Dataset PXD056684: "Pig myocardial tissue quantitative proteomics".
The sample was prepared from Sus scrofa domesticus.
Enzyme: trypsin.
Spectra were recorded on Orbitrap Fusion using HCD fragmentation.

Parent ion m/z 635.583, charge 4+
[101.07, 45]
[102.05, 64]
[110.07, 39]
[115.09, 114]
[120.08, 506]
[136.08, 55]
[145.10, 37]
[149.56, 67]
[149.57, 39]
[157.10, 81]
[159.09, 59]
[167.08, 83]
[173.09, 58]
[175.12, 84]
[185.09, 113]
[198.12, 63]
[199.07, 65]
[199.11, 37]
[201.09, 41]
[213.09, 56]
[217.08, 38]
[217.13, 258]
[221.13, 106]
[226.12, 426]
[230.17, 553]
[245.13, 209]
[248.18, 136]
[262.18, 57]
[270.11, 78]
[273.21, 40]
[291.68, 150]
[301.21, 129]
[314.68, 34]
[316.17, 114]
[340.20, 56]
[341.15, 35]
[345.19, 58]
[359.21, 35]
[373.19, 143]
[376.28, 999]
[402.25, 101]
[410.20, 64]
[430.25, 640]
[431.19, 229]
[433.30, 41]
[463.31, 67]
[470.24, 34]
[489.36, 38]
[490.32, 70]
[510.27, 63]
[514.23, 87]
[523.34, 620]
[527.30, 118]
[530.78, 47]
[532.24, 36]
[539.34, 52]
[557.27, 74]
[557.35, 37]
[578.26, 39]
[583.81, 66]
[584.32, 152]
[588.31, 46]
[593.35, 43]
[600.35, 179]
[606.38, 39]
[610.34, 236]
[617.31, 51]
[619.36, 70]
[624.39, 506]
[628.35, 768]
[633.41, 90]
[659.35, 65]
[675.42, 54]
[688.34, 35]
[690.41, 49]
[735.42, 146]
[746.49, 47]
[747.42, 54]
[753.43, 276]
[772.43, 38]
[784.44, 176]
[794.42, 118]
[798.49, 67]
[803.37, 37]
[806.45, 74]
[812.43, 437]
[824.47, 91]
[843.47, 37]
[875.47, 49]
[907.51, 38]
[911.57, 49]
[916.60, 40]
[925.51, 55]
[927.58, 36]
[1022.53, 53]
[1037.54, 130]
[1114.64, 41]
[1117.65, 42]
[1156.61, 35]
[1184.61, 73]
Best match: [TMT6plex]-AEPTPSPQFPFADTAETFK[TMT6plex]
Confidence: 99%
Molecular formula: C112[13C]8H177N23[15N]2O35; Share of listed intensity explained: 76%; Backbone bonds with an ion: 13 of 18; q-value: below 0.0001; Order taken from the database: P5-S6, P7-Q8, P10-D13
Peaks accounted for: [(376.28, "y(1)"), (628.35, "b(4)"), (430.25, "b(2)"), (523.34, "y(2)"), (230.17, "cleaved tag"), (120.08, "immonium F"), (624.39, "y(3)"), (812.43, "b(6)"), (226.12, "int. PQ"), (753.43, "y(4)"), (217.13, "int. FP-CO"), (610.34, "b(4)-H2O"), (431.19, "int. PFAD"), (245.13, "int. FP"), (600.35, "a(4)"), (784.44, "a(6)"), (735.42, "y(4)-H2O"), (373.19, "int. PQF"), (1037.54, "b(8)"), (301.21, "b(1)"), (527.30, "b(3)"), (794.42, "b(6)-H2O"), (316.17, "int. PFA"), (185.09, "int. PS"), (402.25, "a(2)"), (824.47, "y(5)"), (167.08, "int. PS-H2O"), (157.10, "int. PS-CO"), (557.27, "int. PSPQF"), (806.45, "y(5)-H2O"), (1184.61, "b(9)"), (199.07, "int. DT-H2O"), (102.05, "immonium E"), (410.20, "int. PSPQ"), (198.12, "int. PQ-CO"), (173.09, "int. TA"), (262.18, "y(2)(2+)"), (925.51, "y(6)"), (1022.53, "y(7)-H2O"), (617.31, "int. PQFPF"), (101.07, "immonium Q"), (201.09, "int. AE"), (273.21, "a(1)"), (606.38, "y(3)-H2O"), (907.51, "y(6)-H2O"), (217.08, "int. DT"), (145.10, "int. TA-CO"), (199.11, "int. PT"), (532.24, "int. PFADT"), (688.34, "int. PQFPFA"), (470.24, "int. PQFP")]